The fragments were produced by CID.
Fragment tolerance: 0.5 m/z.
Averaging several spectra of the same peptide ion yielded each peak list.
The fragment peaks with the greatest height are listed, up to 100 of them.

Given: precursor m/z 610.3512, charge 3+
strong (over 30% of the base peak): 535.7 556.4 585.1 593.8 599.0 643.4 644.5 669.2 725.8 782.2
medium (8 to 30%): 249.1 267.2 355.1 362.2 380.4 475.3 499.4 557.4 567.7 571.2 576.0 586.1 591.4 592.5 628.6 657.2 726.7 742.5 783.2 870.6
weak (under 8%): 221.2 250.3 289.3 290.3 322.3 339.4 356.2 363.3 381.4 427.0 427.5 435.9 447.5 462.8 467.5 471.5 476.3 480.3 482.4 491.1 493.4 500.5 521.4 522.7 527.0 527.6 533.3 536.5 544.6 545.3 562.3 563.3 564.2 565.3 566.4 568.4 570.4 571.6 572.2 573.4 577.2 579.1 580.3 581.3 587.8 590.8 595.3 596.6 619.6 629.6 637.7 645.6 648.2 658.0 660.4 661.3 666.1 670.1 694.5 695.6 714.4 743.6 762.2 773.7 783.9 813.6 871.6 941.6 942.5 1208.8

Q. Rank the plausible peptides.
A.
#1 EHLLKPLQQVSGPLGGR | 0.99

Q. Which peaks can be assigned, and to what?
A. 289.3 -> y3 | 499.4 -> y5 | 556.4 -> y6 | 643.4 -> y7 | 742.5 -> y8 | 870.6 -> y9 | 435.9 -> y9(2+) | 1208.8 -> y12 | 669.2 -> y13(2+) | 725.8 -> y14(2+) | 782.2 -> y15(2+) | 567.7 -> y16(3+) | 267.2 -> b2 | 380.4 -> b3 | 493.4 -> b4 | 593.8 -> b10(2+) | 249.1 -> b2-18 | 362.2 -> b3-18 | 475.3 -> b4-18 | 813.6 -> b7-18 | 941.6 -> b8-18 | 585.1 -> b10-18(2+) | 628.6 -> b11-18(2+) | 657.2 -> b12-18(2+) | 363.3 -> b3-18 M+1 | 381.4 -> b3 M+1 | 476.3 -> b4-18 M+1 | 500.5 -> y5 M+1 | 557.4 -> y6 M+1 | 644.5 -> y7 M+1 | 743.6 -> y8 M+1 | 871.6 -> y9 M+1 | 942.5 -> b8-18 M+1

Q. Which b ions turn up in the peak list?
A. b2, b3, b4 and b10.